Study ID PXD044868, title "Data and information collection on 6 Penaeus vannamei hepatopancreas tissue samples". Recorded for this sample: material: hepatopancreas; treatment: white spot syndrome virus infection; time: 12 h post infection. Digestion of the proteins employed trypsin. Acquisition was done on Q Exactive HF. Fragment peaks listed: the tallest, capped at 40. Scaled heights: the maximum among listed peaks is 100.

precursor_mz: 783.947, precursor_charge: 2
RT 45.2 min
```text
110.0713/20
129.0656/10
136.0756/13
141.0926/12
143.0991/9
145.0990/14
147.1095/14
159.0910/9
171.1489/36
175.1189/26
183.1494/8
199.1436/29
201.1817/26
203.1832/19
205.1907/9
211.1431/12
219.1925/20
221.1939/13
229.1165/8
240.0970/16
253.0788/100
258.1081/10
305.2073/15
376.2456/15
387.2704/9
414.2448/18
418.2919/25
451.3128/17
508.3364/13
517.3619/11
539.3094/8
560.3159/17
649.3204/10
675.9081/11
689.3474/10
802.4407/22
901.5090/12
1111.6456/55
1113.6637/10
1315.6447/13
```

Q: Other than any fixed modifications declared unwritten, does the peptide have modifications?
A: No, none.

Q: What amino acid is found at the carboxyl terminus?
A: It is arginine (R).

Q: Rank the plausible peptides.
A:
1. VVEQPLVLEGLSQR [0.99]

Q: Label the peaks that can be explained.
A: 175.1189 -> y1 +R | 560.3159 -> y5 | 802.4407 -> y7 +LE | 901.5090 -> y8 +V | 1111.6456 -> y10 +PL | 199.1436 -> b2 +VV | 171.1489 -> a2

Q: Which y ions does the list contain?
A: y1, y5, y7, y8 and y10.